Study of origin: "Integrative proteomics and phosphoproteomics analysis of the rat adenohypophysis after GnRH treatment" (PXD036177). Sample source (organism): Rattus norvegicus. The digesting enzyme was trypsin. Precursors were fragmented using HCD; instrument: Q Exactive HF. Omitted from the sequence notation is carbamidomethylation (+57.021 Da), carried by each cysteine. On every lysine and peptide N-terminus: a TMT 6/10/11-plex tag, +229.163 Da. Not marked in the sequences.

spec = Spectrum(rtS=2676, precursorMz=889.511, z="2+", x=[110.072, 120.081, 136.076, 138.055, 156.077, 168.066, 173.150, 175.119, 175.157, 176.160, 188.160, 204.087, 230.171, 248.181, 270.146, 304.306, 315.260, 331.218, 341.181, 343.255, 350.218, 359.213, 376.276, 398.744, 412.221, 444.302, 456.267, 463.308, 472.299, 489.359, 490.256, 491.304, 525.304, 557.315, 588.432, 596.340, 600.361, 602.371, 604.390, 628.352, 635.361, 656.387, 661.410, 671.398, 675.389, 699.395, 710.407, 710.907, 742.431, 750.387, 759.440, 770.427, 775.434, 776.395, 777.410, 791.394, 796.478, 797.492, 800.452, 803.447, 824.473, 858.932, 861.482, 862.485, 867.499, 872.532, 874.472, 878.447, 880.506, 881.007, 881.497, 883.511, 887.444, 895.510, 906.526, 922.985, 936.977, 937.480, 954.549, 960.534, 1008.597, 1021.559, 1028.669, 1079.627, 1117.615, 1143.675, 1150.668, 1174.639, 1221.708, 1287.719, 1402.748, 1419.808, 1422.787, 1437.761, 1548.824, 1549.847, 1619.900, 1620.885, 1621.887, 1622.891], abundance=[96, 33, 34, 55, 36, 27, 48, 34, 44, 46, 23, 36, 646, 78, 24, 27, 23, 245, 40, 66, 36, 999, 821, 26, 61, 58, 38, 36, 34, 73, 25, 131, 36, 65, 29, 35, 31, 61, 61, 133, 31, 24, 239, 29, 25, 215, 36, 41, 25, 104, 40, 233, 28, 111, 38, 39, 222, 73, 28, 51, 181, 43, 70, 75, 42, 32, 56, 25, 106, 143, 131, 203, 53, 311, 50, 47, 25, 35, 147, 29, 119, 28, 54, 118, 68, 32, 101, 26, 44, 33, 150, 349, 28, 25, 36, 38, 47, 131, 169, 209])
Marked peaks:
376.28  y1
491.30  y2
604.39  y3
661.41  y4
824.47  y5
895.51  y6
1008.60  y7
1079.63  y8
1150.67  y9
1221.71  y10
1419.81  y12
710.41  y12++
359.21  b1
456.27  b2
557.32  b3
628.35  b4
699.40  b5
770.43  b6
883.51  b7
954.55  b8
1117.62  b9
1174.64  b10
1287.72  b11
1402.75  b12
331.22  a1
600.36  a4
671.40  a5
742.43  a6
880.51  precursor-H2O++
270.15  int(PTA)
341.18  int(PTAA)
412.22  int(PTAAA)
525.30  int(PTAAAI)
136.08  immonium Y
230.17  tag ion
710.91  y12++ iso1
881.01  precursor-H2O++ iso1
Matches:
1. EPTAAAIAYGLDK [more likely than not]
2. EPTAAALAYGLDK [less likely]
The I/L forms fit the peaks equally well.
Measured neutral mass: 1777.007 Da